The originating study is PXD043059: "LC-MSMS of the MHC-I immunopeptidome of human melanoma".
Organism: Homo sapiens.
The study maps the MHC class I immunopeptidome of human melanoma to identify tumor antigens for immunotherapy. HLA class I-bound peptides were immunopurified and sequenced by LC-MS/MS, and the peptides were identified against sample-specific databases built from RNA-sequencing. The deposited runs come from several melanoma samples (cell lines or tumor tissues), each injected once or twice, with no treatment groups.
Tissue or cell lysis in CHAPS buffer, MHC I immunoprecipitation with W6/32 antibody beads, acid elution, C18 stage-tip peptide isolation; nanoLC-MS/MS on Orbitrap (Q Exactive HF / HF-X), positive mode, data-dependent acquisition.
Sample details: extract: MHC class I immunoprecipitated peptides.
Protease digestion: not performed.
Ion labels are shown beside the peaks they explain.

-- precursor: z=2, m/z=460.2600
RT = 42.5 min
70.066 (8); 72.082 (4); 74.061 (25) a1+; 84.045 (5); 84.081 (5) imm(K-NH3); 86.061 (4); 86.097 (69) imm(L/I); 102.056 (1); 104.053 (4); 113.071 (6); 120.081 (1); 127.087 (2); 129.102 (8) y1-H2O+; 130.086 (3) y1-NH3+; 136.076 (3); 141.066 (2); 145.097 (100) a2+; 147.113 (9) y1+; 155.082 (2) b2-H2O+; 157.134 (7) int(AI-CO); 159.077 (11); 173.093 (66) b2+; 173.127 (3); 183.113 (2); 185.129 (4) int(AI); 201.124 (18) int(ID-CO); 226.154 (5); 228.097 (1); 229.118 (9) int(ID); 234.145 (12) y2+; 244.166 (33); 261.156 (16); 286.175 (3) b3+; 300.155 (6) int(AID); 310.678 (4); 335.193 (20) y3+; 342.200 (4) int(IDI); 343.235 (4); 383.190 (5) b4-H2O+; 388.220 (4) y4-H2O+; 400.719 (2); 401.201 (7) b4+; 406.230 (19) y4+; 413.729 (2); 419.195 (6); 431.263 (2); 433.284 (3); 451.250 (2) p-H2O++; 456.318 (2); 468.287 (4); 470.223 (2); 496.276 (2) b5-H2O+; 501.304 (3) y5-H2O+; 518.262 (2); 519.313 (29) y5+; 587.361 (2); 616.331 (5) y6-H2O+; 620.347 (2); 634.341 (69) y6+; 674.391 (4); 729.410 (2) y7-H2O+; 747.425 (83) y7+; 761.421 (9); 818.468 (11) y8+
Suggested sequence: TAIDIATSK
Confidence: 0.99
PTMs: none; Chemical formula: C39H70N10O15; Theoretical neutral mass: 918.5022 Da; Error: +3.5 ppm; Matched intensity: 79%; Cleavages seen: 8 of 8; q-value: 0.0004; Protein's organism: Homo sapiens; Precursor neutral mass: 918.505 Da; Order taken from the database: none